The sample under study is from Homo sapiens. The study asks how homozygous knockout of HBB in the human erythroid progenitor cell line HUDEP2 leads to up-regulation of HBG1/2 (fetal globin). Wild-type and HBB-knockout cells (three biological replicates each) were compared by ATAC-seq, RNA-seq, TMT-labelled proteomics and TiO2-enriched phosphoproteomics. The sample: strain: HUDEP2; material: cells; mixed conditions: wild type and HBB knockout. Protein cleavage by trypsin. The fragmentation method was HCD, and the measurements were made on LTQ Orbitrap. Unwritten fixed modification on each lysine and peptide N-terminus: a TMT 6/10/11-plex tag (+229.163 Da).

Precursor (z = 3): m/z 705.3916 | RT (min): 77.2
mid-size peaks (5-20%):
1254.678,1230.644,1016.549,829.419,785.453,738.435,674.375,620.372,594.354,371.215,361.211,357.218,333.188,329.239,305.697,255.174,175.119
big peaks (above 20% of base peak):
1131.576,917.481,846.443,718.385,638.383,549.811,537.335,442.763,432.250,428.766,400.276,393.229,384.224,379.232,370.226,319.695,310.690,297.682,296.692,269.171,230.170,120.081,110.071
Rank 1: VAHTFVVDVAQGTQVTGR
Confidence: very strong
Other candidates: none found
Mods: only the fixed ones | Monoisotopic mass: 2113.1483 Da | Cleavages seen: 13 of 17 | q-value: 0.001 | Measured neutral mass: 2113.153 Da | Peptide ends: one end was not made by the enzyme | Stretches of unproven order: G12-V15, T16-G17
Ions assigned: 110.071 -> H immonium | 120.081 -> F immonium | 175.119 -> y1 | 230.170 -> intact tag | 269.171 -> b3^2+ | 310.690 -> b4-H2O^2+ | 319.695 -> b4^2+ | 329.239 -> b1 | 333.188 -> y3 | 384.224 -> b5-H2O^2+ | 393.229 -> b5^2+ | 400.276 -> b2 | 442.763 -> b6^2+ | 537.335 -> b3 | 549.811 -> b8^2+ | 620.372 -> b4-H2O | 638.383 -> b4 | 718.385 -> y7 | 785.453 -> b5 | 829.419 -> y8-NH3 | 846.443 -> y8 | 917.481 -> y9 | 1016.549 -> y10 | 1131.576 -> y11 | 1230.644 -> y12